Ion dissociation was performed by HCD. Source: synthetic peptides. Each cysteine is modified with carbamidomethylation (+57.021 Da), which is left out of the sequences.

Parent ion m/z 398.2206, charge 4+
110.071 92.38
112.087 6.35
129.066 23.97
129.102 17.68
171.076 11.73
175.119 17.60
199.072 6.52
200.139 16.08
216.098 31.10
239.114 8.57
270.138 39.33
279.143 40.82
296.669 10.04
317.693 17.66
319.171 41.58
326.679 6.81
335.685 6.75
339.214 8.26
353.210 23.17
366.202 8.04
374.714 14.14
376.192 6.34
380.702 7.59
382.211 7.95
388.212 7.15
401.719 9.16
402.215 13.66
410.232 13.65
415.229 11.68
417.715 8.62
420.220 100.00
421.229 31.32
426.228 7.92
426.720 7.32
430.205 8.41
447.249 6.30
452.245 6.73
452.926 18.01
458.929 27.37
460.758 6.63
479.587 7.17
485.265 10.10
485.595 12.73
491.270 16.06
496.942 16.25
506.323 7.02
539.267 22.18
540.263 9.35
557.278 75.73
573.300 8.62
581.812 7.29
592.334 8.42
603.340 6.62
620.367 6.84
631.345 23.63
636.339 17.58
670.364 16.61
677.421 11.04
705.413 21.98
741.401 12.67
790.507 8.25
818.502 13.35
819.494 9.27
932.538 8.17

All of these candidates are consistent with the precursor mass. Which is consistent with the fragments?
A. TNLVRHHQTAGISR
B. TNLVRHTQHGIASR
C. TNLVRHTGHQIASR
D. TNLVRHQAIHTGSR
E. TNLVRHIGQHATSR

Which one? D, TNLVRHQAIHTGSR. b and y ions that find a matching peak: 8 for A, 9 for B, 9 for C, 16 for D and 8 for E.

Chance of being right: 99%
Annotated peaks: imm(H) = 110.071, imm(R-17) = 112.087, y1 = 175.119, b2-17 = 199.072, b2 = 216.098, int HT = 239.114, y5-18^2+ = 270.138, y5^2+ = 279.143, y3 = 319.171, y6-18^2+ = 326.679, y6^2+ = 335.685, y10^3+ = 388.212, y4 = 420.220, y11^3+ = 421.229, y8-18^2+ = 426.228, y8-17^2+ = 426.720, b8-17^2+ = 452.245, y12^3+ = 458.929, b8^2+ = 460.758, y13^3+ = 496.942, int LVRH = 506.323, y5-18 = 539.267, y5 = 557.278, y10-17^2+ = 573.300, y10^2+ = 581.812, y11^2+ = 631.345, y6 = 670.364, y7 = 741.401